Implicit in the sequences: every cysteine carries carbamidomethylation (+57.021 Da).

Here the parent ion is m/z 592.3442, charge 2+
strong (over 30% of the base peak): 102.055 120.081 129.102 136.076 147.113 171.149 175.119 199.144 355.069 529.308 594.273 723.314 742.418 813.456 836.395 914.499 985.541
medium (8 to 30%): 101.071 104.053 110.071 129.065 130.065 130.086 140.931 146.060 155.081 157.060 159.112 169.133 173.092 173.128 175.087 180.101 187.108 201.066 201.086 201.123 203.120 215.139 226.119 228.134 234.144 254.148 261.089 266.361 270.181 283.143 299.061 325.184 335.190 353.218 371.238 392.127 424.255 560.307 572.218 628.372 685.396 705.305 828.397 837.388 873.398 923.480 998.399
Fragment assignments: y1 +R = 175.12 | y3 +PV = 371.24 | y5 +GT = 529.31 | y6 +V = 628.37 | y7 +G = 685.40 | y8 +G = 742.42 | y10 +TA = 914.50 | y11 +A = 985.54 | b2 +VV = 199.14 | b3 +A = 270.18 | b4-H2O = 353.22 | b5-H2O = 424.26 | a2 = 171.15 | internal AG-CO = 101.07 | internal AG = 129.07 | internal AT-H2O = 155.08 | internal AT = 173.09
Rank 1: VVATAGGVGTPVR
Reliability: near certain
Alternative assignments: none
Modifications: none; Chemical formula: C51H90N16O16; Backbone bonds with an ion: 8 of 12; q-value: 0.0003; Protein match: NmrA-like domain-containing protein (AXG93_2139s1110, A0A176WK64); Observed mass: 1182.674 Da; Stretches of unproven order: T4-A5, G9-T10, P11-V12

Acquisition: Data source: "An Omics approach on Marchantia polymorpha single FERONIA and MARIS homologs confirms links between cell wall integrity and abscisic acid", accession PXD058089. Organism(s): Marchantia polymorpha. The sample: run type: fraction series; material: thallus with rhizoids; pooled conditions: Tak-1, Tak-2, Mpfer-1, Mpmri-1; extract: strong cation exchange fractionation; fraction: SCX fraction 5. The proteins were cleaved with trypsin. Acquisition details: instrument Q Exactive Plus, fragmentation HCD.